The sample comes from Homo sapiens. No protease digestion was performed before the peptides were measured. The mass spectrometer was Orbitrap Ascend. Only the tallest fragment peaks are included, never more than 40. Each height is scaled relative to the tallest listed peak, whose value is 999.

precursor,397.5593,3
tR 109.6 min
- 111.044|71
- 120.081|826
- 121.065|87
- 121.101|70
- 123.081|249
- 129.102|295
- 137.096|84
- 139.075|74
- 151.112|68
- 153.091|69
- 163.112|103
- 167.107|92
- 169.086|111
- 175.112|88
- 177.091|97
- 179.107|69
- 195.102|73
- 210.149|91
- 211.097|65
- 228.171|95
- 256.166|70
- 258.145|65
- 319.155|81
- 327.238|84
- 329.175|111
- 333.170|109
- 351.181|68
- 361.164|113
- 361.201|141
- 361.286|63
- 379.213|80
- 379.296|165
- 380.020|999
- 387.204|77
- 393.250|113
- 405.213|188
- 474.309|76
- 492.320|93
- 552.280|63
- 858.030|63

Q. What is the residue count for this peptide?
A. Number of residues: 9.

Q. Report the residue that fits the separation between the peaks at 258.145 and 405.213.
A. The gap equals 147.068 and corresponds to phenylalanine (F), which has a residue mass of 147.068.

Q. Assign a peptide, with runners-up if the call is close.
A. KEFFFVKVF (prob. 99%)

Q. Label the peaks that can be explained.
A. 393.250 -> y3, 492.320 -> y4, 258.145 -> b2, 405.213 -> b3, 552.280 -> b4, 474.309 -> y4-H2O, 121.065 -> b2-NH3²⁺, 387.204 -> b3-H2O, 327.238 -> internal VKV, 120.081 -> immonium F